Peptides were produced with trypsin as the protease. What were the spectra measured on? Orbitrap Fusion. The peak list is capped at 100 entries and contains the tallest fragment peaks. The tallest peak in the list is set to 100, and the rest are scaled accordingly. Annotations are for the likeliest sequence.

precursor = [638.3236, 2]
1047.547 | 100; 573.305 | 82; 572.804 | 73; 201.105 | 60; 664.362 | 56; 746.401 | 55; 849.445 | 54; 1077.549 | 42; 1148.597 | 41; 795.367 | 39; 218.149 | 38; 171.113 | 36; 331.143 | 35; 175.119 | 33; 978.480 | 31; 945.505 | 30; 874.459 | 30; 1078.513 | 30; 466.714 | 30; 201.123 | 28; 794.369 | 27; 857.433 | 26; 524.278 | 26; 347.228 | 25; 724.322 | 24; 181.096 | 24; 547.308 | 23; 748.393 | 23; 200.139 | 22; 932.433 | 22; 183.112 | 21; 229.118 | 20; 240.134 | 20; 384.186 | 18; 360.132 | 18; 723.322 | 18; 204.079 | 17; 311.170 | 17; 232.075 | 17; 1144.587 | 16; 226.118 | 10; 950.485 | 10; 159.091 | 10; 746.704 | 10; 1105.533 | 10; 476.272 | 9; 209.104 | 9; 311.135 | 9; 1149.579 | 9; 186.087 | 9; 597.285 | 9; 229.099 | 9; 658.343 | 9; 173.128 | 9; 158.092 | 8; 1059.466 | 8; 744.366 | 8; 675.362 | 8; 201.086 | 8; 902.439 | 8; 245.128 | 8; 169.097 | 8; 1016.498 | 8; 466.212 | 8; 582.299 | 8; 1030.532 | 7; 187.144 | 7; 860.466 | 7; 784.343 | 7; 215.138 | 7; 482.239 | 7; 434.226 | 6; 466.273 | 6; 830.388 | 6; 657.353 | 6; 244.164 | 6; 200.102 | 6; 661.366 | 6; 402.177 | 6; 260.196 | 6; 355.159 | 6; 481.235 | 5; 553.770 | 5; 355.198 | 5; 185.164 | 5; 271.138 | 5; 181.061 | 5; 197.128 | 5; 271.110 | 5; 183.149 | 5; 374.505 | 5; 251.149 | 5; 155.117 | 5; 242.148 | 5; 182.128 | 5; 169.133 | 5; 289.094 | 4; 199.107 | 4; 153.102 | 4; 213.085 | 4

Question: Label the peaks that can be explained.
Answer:
746.401 → y7
171.113 → b2
331.143 → b3
945.505 → y9
874.459 → y8
857.433 → y8-NH3
347.228 → y3
547.308 → y5
1105.533 → y10
476.272 → y4
658.343 → y6-NH3
675.362 → y6
657.353 → y6-H2O
402.177 → b4
260.196 → y2
153.102 → b2-H2O

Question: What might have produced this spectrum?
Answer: GLC(cam)AQAQAESLK (prob. 0.99)
Likely co-fragmented peptide: KAVETSPFIER (2+, m/z 638.85): y1 175.119, b2 200.139, y5 661.366, y6 748.393, y7 849.445, y9 1077.549, y10 1148.597